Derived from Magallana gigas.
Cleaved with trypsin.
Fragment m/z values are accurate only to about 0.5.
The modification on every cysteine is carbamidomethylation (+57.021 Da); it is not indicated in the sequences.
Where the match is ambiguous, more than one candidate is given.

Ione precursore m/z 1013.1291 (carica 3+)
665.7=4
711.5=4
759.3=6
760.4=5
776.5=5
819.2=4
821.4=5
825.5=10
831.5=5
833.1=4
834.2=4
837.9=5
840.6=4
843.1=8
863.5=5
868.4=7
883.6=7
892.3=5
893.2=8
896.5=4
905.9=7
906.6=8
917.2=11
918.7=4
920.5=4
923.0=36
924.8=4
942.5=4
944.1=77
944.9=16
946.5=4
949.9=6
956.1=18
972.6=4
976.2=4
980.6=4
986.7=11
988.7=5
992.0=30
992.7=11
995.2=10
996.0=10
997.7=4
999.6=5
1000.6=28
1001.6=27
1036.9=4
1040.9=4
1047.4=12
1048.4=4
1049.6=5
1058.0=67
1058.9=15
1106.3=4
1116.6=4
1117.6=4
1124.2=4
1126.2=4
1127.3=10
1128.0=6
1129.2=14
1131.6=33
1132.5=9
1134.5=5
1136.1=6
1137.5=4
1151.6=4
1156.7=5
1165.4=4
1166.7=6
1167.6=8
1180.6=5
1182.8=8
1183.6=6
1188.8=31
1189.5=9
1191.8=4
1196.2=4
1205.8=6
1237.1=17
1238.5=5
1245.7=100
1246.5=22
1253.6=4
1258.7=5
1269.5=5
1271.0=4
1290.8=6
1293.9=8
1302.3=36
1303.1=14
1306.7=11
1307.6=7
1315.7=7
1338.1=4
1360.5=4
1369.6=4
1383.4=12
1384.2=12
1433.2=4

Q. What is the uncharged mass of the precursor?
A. With 1.00728 as the proton mass, (m/z − 1.00728) × 3 = 3036.365 Da.

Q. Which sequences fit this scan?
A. ATVYLNNFDLPQGSTMEVTHDYSCFK (0.99)

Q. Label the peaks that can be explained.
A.
- 776.5: b7
- 923.0: y23^3+
- 944.1: y16^2+
- 1000.6: y17^2+
- 1058.0: y18^2+
- 1131.6: y19^2+
- 1151.6: b10
- 1188.8: y20^2+
- 1245.7: y21^2+
- 1302.3: y22^2+
- 1383.4: y23^2+

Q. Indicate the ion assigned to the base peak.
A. Identity of m/z 1245.7: y21^2+ - the last 21 residues (NNFDLPQGSTMEVTHDYSCFK), charge 2+.